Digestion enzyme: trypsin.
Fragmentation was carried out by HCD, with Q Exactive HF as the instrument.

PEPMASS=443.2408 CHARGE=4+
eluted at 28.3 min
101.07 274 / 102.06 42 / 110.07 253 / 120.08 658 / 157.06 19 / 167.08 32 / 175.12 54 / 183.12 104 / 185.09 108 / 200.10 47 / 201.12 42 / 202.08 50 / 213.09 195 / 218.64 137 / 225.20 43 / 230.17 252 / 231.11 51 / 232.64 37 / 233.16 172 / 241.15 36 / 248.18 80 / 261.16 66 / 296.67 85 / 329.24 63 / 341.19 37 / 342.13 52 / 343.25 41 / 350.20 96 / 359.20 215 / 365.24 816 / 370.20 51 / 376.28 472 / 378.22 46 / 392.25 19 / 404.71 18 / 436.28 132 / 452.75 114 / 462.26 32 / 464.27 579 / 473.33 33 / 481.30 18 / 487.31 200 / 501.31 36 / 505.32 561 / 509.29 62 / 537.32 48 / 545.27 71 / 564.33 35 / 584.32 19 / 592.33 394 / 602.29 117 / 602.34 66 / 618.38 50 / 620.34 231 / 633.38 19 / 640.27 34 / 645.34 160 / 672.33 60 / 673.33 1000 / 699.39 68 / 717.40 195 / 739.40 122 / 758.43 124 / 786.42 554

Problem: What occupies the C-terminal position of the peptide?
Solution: That is lysine (K).

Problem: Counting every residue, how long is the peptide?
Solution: The peptide is 11 residues long.

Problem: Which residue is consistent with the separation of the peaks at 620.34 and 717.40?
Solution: Gap of 97.06 observed, consistent with residue mass 97.05 for proline (P).

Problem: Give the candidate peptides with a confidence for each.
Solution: (+229.16)-YAQFISNPDEK(+229.16)
ID confidence: 99%

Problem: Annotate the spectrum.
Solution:
  101.07 imm(Q)
  102.06 imm(E)
  120.08 imm(F)
  185.09 PD-28 internal
  200.10 AQ internal
  201.12 IS internal
  202.08 SN internal
  213.09 PD internal
  230.17 intact tag
  233.16 FI-28 internal
  261.16 FI internal
  342.13 PDE internal
  350.20 y4-18^2
  359.20 y4^2
  365.24 a1
  376.28 y1
  436.28 a2
  464.27 b2
  487.31 y2-18
  505.32 y2
  564.33 a3
  592.33 b3
  602.34 y3-18
  620.34 y3
  699.39 y4-18
  717.40 y4
  739.40 b4

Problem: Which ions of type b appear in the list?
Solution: b2, b3 and b4.

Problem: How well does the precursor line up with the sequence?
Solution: Calculated m/z: 443.2423; error: -3.4 ppm.

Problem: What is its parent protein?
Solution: Sarcoplasmic calcium-binding protein variant c (SCPc, A0A0B5JJZ2), residues 169 to 179 (shared; other genes: 2).